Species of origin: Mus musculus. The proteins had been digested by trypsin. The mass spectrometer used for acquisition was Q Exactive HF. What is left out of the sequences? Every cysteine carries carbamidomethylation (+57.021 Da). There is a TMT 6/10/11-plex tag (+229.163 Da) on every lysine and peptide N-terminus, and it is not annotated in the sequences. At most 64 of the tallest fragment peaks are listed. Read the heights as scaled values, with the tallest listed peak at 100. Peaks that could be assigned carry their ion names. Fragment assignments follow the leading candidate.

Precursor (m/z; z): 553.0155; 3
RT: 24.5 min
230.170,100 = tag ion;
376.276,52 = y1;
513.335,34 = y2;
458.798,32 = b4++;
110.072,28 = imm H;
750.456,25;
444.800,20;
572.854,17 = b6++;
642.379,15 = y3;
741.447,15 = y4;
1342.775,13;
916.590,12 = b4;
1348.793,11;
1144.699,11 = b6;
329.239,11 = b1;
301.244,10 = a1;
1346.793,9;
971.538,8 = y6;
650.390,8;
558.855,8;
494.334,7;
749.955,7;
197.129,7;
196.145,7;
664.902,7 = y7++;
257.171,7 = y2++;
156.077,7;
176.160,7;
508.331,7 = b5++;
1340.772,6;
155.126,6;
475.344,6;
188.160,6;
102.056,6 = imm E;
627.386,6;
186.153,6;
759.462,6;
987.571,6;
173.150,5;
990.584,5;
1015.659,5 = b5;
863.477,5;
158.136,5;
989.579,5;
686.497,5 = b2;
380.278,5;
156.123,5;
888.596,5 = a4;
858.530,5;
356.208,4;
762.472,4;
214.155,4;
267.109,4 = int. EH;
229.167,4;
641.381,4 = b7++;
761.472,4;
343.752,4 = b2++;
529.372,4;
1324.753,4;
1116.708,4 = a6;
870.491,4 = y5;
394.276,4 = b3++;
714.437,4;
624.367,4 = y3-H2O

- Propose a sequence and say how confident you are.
  VKTEVEHK (firm)